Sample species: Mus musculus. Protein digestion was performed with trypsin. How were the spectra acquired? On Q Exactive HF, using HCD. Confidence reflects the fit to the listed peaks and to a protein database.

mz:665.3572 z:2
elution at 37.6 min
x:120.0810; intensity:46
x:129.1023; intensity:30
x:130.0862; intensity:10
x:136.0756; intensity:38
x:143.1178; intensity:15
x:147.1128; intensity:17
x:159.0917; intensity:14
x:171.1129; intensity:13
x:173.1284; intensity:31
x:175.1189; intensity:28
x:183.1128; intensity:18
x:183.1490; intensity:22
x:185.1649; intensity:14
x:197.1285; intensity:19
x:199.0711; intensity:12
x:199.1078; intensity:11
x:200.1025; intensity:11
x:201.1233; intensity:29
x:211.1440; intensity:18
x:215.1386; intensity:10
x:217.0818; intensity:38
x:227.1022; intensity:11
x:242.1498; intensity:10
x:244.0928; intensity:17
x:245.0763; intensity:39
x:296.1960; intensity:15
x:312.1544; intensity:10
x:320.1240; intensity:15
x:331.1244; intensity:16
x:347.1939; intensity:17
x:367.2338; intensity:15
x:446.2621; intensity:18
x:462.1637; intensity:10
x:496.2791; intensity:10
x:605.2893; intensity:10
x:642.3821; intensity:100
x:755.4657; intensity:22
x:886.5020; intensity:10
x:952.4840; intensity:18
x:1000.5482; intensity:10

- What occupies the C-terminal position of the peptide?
  Lysine, written K.

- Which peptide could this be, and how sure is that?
  ISENMIPVVAEK - 99%

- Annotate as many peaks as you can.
  129.1023 (y1-H2O+), 130.0862 (y1-NH3+), 147.1128 (y1+), 173.1284 (a2+), 183.1128 (b2-H2O+), 201.1233 (b2+), 296.1960 (internal PVV), 312.1544 (b3-H2O+), 331.1244 (internal SEN), 347.1939 (y3+), 367.2338 (internal PVVA), 446.2621 (y4+), 462.1637 (internal SENM), 496.2791 (internal PVVAE), 642.3821 (y6+), 755.4657 (y7+), 886.5020 (y8+), 1000.5482 (y9+)

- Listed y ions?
  y1, y3, y4, y6, y7, y8 and y9.